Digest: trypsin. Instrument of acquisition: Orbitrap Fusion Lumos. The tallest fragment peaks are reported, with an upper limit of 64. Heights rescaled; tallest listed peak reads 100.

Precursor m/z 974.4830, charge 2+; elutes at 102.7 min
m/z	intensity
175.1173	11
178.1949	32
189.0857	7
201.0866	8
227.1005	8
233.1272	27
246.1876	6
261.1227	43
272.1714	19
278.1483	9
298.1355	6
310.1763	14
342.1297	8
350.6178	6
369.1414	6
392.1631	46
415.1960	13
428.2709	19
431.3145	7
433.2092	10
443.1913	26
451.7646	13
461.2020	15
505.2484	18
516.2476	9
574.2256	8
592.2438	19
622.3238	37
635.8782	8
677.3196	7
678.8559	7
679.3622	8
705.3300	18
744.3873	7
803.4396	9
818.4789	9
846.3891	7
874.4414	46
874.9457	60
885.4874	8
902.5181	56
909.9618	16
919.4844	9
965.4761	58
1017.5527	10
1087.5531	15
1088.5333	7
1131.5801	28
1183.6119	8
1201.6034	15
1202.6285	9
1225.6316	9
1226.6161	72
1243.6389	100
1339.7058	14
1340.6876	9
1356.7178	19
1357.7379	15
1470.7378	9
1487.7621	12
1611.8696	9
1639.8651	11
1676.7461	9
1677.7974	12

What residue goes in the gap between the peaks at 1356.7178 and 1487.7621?
The distance between the peaks is 131.0443, which fits the residue mass of methionine (M), 131.0405.

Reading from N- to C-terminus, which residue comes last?
The residue is arginine (R).

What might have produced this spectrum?
EAPYMLPEDVFVERPR, probability 99%

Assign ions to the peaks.
y1 = 175.12, y2 = 272.17, y3 = 428.27, y6 = 803.44, y7 = 902.52, y8 = 1017.55, y10 = 1243.64, y10++ = 622.32, y11 = 1356.72, y12 = 1487.76, y12++ = 744.39, y14++ = 874.44, y15++ = 909.96, b2 = 201.09, b3 = 298.14, b4 = 461.20, b5 = 592.24, b6 = 705.33, y7-NH3 = 885.49, y10-H2O = 1225.63, y10-NH3 = 1226.62, y11-NH3 = 1339.71, y12-NH3 = 1470.74, b4-H2O = 443.19, b5-H2O = 574.23, a4 = 433.21, precursor-H2O++ = 965.48, int PE = 227.10, int PY-CO = 233.13, int PY = 261.12, int PED = 342.13, int PYM = 392.16, int PYML = 505.25, y14++ 13C = 874.95

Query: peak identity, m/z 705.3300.
The signal at m/z 705.3300 corresponds to b6, namely the first 6 residues (EAPYML), charge 1+.

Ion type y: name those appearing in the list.
y1, y2, y3, y6, y7, y8, y10, y11, y12, y14 and y15.